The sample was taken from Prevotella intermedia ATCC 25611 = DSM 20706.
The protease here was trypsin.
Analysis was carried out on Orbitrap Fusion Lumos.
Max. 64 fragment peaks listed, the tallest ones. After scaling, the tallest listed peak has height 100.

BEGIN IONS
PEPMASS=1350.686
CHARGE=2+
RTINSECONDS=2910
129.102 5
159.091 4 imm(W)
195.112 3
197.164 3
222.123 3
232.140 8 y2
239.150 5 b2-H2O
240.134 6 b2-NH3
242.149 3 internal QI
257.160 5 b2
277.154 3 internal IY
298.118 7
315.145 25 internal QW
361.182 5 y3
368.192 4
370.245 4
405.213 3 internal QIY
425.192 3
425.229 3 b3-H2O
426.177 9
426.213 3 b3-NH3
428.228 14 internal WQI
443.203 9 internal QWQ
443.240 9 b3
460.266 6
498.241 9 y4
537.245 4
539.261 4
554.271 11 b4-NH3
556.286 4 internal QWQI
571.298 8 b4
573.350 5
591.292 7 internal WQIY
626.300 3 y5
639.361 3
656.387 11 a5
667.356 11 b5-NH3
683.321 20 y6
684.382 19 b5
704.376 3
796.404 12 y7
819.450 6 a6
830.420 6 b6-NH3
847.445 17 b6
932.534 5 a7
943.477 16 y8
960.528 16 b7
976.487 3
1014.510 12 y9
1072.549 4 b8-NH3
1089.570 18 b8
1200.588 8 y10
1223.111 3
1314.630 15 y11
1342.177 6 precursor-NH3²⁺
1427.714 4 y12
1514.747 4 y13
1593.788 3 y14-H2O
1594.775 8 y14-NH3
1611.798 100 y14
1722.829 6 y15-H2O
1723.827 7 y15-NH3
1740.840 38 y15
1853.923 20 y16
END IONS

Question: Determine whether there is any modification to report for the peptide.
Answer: No modification to report.

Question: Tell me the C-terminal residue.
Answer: The residue is arginine (R).

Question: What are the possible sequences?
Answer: {"KQWQIYIEPSINWAFLGQHEGR": 0.99}